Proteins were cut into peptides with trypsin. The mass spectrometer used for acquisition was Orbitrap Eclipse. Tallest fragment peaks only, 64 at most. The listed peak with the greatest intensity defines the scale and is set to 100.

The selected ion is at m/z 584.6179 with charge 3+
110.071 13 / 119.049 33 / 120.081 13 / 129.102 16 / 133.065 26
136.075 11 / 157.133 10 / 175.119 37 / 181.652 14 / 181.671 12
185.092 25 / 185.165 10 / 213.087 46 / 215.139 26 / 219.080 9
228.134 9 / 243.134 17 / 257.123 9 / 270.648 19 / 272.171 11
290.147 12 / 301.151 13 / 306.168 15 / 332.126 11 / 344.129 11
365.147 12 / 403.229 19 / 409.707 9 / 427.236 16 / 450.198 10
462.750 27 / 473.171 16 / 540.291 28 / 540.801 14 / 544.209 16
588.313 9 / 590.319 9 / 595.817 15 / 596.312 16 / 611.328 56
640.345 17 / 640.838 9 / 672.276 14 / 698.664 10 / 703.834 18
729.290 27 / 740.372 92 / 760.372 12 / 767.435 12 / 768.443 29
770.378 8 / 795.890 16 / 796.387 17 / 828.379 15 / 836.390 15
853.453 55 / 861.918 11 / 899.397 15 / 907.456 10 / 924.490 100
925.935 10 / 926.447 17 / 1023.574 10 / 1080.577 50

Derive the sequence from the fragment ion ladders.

The precursor's neutral mass is 1750.832 Da, given m/z 584.6179 and charge 3+.

The y series is read from the C-terminus and starts from water plus a proton (19.018):
y1 175.119: +156.101 = R
y2 290.147: +115.028 = D
y3 403.229: +113.082 = L/I
y4 540.291: +137.062 = H
y5 611.328: +71.037 = A
y6 740.372: +129.044 = E
y7 853.453: +113.081 = L/I
y8 924.490: +71.037 = A
y9 1023.574: +99.084 = V
y10 1080.577: +57.003 = G
Last y -> MH+ (whole peptide): 671.26 = a gap, not read here

Series: b; read from: N-terminus; start: a proton (1.007):
b2 213.087: +212.080 = perhaps D + P (order unknown)
b3 344.129: +131.042 = M
b4 473.171: +129.042 = E
b5 544.209: +71.038 = A
b6 672.276: +128.067 = Q
b7 729.290: +57.014 = G
b9 899.397: +170.107 = perhaps A + V, or G + L/I (order unknown)

Reading, N- to C-terminus: [212.080 Da]MEAQGVALEAHLDR (unresolved stretches are given as masses). Any L could be I.

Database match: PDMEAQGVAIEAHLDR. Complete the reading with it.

Gap 212.080 -> PD (212.080)
The peptide's calculated mass is 1750.831 Da.

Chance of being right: 0.99
Annotated peaks:
* 110.071 = imm(H)
* 175.119 = y1+
* 185.092 = a2+
* 213.087 = b2+
* 215.139 = internal IE-CO
* 228.134 = internal GVA
* 243.134 = internal IE
* 257.123 = internal AQG
* 270.648 = y4++
* 290.147 = y2+
* 306.168 = y5++
* 332.126 = internal MEA
* 344.129 = b3+
* 403.229 = y3+
* 427.236 = y7++
* 462.750 = y8++
* 473.171 = b4+
* 540.291 = y4+
* 540.801 = y10++
* 544.209 = b5+
* 595.817 = y11-H2O++
* 596.312 = y11-NH3++
* 611.328 = y5+
* 640.345 = y12++
* 672.276 = b6+
* 729.290 = b7+
* 740.372 = y6+
* 770.378 = y14++
* 853.453 = y7+
* 899.397 = b9+
* 907.456 = y8-NH3+
* 924.490 = y8+
* 1023.574 = y9+
* 1080.577 = y10+